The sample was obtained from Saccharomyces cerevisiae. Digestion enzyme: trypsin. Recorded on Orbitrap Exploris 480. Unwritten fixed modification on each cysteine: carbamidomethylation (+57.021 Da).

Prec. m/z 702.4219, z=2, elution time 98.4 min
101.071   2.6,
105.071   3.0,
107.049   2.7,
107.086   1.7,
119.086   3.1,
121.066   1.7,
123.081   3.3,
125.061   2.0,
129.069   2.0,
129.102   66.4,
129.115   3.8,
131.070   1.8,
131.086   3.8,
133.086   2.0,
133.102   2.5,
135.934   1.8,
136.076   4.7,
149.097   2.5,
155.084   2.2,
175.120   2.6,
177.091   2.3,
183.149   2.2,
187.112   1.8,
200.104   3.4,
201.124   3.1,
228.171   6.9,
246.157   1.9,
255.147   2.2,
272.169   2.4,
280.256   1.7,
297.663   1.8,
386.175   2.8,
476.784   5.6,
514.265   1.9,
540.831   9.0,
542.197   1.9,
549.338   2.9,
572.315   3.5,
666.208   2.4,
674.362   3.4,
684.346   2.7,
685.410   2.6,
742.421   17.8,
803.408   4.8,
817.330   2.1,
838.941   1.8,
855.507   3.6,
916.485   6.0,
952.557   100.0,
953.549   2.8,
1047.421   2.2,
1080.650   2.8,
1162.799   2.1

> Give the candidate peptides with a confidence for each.
1) [Gln->pyro-Glu]-QLVKPIGLTQAPR	99%

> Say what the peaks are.
101.071 Imm-Q | 129.115 Imm-R | 175.120 y1 | 200.104 int. QA | 228.171 int. VK | 255.147 y2-NH3 | 272.169 y2 | 476.784 y9(2+) | 540.831 y10(2+) | 549.338 b5 | 572.315 y5 | 685.410 y6 | 742.421 y7 | 855.507 y8 | 952.557 y9 | 1080.650 y10

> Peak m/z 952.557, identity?
m/z 952.557 represents y9, namely the last 9 residues (PIGLTQAPR), charge 1+.

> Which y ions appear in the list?
y1, y2, y5, y6, y7, y8, y9 and y10.

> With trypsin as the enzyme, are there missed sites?
None were missed.

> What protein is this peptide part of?
Mitochondrial ATPase complex subunit ATP10 (ATP10, P18496), residues 39 to 51.